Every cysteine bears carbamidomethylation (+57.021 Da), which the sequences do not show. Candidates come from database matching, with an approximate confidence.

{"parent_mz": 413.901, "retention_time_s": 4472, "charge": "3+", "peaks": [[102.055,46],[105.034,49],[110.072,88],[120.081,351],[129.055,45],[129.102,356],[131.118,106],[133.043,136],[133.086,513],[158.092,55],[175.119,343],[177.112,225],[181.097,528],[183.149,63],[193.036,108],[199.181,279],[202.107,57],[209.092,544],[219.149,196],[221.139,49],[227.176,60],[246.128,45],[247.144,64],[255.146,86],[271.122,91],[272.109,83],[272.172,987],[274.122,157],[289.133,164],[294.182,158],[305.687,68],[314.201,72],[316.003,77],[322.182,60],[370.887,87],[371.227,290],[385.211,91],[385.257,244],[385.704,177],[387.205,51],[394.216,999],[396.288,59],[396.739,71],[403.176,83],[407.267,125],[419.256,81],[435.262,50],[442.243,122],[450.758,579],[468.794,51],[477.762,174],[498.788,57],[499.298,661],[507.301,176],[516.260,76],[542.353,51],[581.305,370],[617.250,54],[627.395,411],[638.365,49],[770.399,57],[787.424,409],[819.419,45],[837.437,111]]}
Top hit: EPIICKNIPR
Chance of being right: 99%
Modifications: only the fixed ones
Molecular formula: C54H94N16O15S
Monoisotopic mass: 1238.6805 Da
Intensity explained: 61%
Backbone bonds with an ion: 9 of 9
From protein: Isocitrate dehydrogenase [NADP], mitochondrial (IDH2, P48735)
Observed mass: 1238.681 Da
Residues whose order the peaks leave open: none
Fragment annotation: 394.216 = y_6 2+, 272.172 = y_2, 499.298 = y_4, 450.758 = y_7 2+, 209.092 = b_2-H2O, 627.395 = y_5, 787.424 = y_6, 175.119 = y_1, 199.181 = II-CO internal, 385.257 = y_3, 385.704 = y_6-NH3 2+, 507.301 = y_8 2+, 289.133 = CK internal, 274.122 = IC internal, 133.043 = imm C(cam), 442.243 = y_7-NH3 2+, 837.437 = b_7-H2O, 370.887 = y_9 3+, 255.146 = y_2-NH3, 403.176 = CKN internal, 516.260 = ICKN internal, 314.201 = y_5 2+, 305.687 = y_5-NH3 2+, 227.176 = II internal, 770.399 = y_6-NH3, 498.788 = y_8-NH3 2+, 158.092 = y_1-NH3, 387.205 = IIC internal, 435.262 = b_4-H2O, 102.055 = a_1, 246.128 = IC-CO internal

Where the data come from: Sample organism: Homo sapiens. The sample: method: Q Exactive, LC-MS/MS. Digestion: trypsin. MS2 fragmentation method: HCD.